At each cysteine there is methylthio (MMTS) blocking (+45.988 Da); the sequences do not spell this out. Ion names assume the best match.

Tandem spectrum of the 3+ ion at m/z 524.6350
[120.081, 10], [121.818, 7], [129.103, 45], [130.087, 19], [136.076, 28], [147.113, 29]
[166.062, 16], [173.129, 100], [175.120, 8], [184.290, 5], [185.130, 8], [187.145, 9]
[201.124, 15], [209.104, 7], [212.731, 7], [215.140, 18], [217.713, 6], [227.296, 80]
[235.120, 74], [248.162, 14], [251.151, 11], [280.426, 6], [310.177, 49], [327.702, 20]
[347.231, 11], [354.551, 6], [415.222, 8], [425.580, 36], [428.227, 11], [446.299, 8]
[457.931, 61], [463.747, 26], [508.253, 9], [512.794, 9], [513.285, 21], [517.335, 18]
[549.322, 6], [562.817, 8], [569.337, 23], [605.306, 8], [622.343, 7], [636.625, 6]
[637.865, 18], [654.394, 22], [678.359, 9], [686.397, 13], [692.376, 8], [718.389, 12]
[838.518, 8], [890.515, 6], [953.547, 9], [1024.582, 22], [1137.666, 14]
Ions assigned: y1 +K (147.113), y2 +T (248.162), y3 +V (347.231), y4 +V (446.299), y5 +A (517.335), y6 +H (654.394), y6^2+ (327.702), y8 +AI (838.518), y9 +D (953.547), y10 +A (1024.582), y10^2+ (512.794), y11 +L (1137.666), y11^2+ (569.337), y12^2+ +H (637.865), y12^3+ (425.580), y13^2+ +P (686.397), y13^3+ (457.931), b2 +TV (201.124), y1-H2O (129.103), y1-NH3 (130.087), y4-NH3^2+ (215.140), a2 (173.129), int LA (185.130), int HA (209.104), int PH (235.120), int HL (251.151), int PHLADA (605.306)
Proposed sequence: TVPHLADAIHAVVTK
Match confidence: very high
Other contenders: none in contention
Monoisotopic mass: 1570.8831 Da
Matched intensity: 63%
Backbone bonds with an ion: 12 of 14
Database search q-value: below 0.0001
Observed mass: 1570.883 Da
Order taken from the database: T1-V2, A8-I9

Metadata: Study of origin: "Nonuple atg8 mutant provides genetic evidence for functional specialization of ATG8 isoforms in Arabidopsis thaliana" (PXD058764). Species sampled: Arabidopsis thaliana. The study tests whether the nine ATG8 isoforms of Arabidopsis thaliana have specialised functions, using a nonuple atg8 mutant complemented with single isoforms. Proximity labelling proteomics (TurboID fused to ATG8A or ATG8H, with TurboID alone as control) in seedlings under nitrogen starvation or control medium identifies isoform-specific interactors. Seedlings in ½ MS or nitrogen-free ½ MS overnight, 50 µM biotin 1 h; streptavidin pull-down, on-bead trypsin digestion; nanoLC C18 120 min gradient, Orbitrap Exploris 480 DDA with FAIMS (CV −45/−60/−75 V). Conditions of this sample: strain: Col-0; material: seedlings, 7-day-old; extract: streptavidin pull-down of biotinylated proteins, on-bead trypsin digest. Protease: trypsin. The instrument was Orbitrap Exploris 480, and the fragmentation method was HCD.